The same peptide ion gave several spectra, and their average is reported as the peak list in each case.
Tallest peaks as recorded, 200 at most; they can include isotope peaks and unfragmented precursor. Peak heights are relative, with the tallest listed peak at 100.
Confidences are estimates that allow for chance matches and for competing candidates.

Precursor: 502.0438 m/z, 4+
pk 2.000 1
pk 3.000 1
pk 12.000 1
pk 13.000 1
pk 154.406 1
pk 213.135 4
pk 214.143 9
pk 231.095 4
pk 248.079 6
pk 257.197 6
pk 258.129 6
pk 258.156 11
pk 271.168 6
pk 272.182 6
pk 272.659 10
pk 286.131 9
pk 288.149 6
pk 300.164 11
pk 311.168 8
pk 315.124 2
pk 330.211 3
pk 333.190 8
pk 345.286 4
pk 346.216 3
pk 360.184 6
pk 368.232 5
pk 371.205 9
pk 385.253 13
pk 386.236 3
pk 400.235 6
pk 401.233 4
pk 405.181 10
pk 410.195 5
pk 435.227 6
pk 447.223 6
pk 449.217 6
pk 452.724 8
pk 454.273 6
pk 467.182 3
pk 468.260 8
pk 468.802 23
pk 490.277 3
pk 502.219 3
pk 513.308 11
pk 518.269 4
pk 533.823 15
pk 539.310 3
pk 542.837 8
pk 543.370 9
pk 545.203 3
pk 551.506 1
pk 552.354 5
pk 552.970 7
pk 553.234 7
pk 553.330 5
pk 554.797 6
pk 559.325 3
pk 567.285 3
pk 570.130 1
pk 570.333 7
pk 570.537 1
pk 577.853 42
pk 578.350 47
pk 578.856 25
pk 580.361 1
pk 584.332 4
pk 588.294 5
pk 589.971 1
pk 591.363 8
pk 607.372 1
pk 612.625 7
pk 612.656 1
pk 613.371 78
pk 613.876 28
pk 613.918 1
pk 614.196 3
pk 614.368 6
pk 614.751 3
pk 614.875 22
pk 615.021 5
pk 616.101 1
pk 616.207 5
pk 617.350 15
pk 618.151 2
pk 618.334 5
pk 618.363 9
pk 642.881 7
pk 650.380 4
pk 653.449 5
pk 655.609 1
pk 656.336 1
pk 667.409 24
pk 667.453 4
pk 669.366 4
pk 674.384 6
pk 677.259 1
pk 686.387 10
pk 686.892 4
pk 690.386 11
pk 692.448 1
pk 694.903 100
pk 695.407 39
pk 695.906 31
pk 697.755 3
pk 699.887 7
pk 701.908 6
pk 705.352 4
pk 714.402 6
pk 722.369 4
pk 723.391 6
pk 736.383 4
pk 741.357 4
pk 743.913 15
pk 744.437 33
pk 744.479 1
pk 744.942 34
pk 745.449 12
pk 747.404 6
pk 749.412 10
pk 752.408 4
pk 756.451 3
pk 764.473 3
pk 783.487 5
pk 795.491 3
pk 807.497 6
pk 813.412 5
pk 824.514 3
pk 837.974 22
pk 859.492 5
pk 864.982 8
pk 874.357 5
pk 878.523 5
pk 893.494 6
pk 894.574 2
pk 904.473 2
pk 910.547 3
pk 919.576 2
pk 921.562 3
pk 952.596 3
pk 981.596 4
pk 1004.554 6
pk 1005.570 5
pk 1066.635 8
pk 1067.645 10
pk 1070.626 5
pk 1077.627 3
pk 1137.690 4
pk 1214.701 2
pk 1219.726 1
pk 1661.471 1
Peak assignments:
385.253,y3 +PLR
667.409,y6 +PGK
468.802,y8 2+ +LR
577.853,y10 2+ +AF
613.371,y11 2+ +A
694.903,y12 2+ +Y
744.437,y13 2+ +V
518.269,b4
271.168,y2-NH3
553.330,y5-NH3
919.576,y8-NH3
1066.635,y9-NH3
533.823,y9-NH3 2+
1137.690,y10-NH3
686.387,y12-NH3 2+
904.473,b8-H2O
490.277,a4
371.205,int(ALW)
449.217,int(WVY)
578.350,y10 2+ 13C
578.856,y10 2+ 13C2
613.876,y11 2+ 13C
614.368,y11 2+ 13C2
686.892,y12-NH3 2+ 13C
695.407,y12 2+ 13C
695.906,y12 2+ 13C2
744.942,y13 2+ 13C
745.449,y13 2+ 13C2
1067.645,y9-NH3 13C
Sequences that fit:
  FALWVYAAFLRPGKPLR, near certain
PTMs: none; Monoisotopic mass: 2004.1462 Da; Bond coverage: 7 of 16; Residues whose order the peaks leave open: F1-W4, A8-F9, L10-R11, P12-K14, P15-R17

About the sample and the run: The sample under study is from Zea mays. Peptides were fragmented with CID.